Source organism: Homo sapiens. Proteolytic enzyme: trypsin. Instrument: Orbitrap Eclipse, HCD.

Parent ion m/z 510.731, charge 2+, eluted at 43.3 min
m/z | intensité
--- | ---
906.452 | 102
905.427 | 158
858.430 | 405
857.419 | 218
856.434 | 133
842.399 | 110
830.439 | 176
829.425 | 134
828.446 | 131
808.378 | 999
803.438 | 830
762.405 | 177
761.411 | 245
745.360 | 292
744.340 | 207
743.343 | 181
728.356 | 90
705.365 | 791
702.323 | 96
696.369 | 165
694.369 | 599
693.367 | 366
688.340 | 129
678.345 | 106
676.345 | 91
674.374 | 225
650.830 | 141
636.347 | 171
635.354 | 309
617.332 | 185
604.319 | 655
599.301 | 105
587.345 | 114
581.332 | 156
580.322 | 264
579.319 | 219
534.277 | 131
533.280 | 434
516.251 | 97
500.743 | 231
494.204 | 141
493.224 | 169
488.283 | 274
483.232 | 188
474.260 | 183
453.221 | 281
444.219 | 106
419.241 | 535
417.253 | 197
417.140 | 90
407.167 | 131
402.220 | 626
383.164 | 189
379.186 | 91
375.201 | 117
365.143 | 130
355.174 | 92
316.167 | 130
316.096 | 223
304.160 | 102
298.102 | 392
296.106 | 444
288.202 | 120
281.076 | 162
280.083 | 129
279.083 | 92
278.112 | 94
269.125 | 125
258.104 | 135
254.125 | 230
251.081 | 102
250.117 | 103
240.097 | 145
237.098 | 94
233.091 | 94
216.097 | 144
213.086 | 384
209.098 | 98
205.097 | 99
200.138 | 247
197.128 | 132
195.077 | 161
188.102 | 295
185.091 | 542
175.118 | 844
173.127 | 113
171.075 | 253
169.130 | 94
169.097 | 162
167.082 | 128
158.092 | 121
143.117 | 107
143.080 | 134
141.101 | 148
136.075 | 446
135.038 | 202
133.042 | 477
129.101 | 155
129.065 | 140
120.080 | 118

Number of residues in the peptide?
The peptide has 9 residues.

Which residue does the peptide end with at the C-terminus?
R (arginine).

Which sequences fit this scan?
- DPCTANPFR - high, 99%

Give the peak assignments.
808.38 y7, 175.12 y1, 705.37 y6, 604.32 y5, 185.09 a2, 419.24 y3, 533.28 y4, 213.09 b2, 453.22 y8++, 316.10 b3, 195.08 b2-H2O, 905.43 y8, 688.34 y6-NH3, 158.09 y1-NH3, 120.08 imm. F, 444.22 y8-H2O++, 516.25 y4-NH3, 417.14 b4

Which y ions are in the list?
y1, y3, y4, y5, y6, y7 and y8.

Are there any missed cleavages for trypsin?
None.

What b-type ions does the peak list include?
b2, b3 and b4.